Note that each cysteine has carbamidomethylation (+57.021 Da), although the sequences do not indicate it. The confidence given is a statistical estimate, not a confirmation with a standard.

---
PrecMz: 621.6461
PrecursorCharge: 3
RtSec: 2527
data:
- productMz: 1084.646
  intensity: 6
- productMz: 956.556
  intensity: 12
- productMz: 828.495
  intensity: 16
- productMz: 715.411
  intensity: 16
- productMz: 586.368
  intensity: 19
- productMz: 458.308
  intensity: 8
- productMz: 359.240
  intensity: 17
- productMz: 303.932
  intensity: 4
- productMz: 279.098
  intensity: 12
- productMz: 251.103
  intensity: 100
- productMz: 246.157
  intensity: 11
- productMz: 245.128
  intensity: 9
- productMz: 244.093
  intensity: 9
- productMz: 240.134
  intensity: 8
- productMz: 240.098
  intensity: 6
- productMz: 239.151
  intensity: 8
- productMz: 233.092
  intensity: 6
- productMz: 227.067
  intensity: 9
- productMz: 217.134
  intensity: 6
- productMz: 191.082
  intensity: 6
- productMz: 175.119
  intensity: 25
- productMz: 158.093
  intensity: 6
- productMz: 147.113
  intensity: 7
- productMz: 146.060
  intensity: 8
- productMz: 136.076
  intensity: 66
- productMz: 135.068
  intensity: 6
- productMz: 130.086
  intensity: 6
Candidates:
#1 DYEDQQKQLEQVIAR: 0.99
Mods: none
Precursor mass error: -0.3 ppm
Cleavages seen: 10 of 14
Precursor neutral mass: 1861.916 Da
Order taken from the database: D1-Y2, E3-Q6
Peak identities:
mz,ion
175.119,y1
246.157,y2
359.240,y3
458.308,y4
586.368,y5
715.411,y6
828.495,y7
956.556,y8
1084.646,y9
279.098,b2
158.093,y1-NH3
251.103,a2
244.093,internal DQ
136.076,Imm-Y

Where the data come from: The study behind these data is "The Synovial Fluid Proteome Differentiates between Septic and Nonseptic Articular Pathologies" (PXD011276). Organism of origin: Equus caballus. Recorded for this sample: material: synovial fluid; health: osteochondrosis; extract: ProteoMiner low-abundance protein enrichment, on-bead tryptic digest. Enzymatic digestion was performed using trypsin. Spectra were acquired on Q Exactive.